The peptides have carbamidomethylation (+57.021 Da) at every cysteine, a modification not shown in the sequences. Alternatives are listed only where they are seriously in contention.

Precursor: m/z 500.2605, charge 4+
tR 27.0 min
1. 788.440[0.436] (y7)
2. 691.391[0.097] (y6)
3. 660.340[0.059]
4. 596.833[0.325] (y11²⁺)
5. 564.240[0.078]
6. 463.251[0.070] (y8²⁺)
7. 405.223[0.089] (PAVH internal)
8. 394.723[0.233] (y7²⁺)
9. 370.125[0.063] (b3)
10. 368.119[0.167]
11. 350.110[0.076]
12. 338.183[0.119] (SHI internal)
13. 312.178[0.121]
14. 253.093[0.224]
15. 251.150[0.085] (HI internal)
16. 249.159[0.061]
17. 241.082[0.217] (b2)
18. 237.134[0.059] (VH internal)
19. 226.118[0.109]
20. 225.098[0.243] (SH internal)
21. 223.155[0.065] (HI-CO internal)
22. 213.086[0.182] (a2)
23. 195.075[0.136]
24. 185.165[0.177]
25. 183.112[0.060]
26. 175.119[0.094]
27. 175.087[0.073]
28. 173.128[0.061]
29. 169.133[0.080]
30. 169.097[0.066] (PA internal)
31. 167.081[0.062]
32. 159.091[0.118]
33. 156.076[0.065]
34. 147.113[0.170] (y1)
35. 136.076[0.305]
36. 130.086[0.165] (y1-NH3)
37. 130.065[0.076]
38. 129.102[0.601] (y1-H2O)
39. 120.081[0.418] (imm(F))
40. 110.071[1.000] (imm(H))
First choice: (pyro)-QEEVSHIPAVHPGSFRPK - 0.90
Mods: cyclisation to pyroglutamate on the N-terminus
Precursor mass error: +0.5 ppm
Intensity explained: 68%
Cleavages seen: 7 of 17
From protein: HLA class II histocompatibility antigen gamma chain (CD74, P04233)
Observed mass: 1997.013 Da
Order not shown by the fragments: Q1-E2, V4-I7, P8-V10, G13-P17

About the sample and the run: Source species: Homo sapiens. The experiment used HCD for fragmentation.